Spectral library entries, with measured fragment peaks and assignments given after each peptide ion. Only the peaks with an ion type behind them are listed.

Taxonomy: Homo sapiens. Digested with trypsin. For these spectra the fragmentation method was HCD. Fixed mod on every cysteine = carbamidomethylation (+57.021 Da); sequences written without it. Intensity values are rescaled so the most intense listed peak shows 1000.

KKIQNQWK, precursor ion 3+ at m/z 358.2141
129.1022:1000 [b2(2+)]
130.0862:282 [y1-NH3]
147.1128:376 [y1]
159.0917:458 [imm. W]
240.1705:133 [b2-NH3]
242.1501:38 [IQ internal]
243.1086:88 [QN internal]
316.1654:82 [y2-NH3]
333.1919:273 [y2]
353.2545:92 [b3-NH3]
370.2809:39 [b3]
443.2388:113 [y3-H2O]
444.2231:308 [y3-NH3]
461.2505:68 [y3]
481.3127:67 [b4-NH3]
558.2663:71 [y4-NH3]
575.2933:90 [y4]
595.3546:38 [b5-NH3]
686.3224:53 [y5-NH3]
703.3505:45 [y5]
816.4363:41 [y6]
Probability: 0.99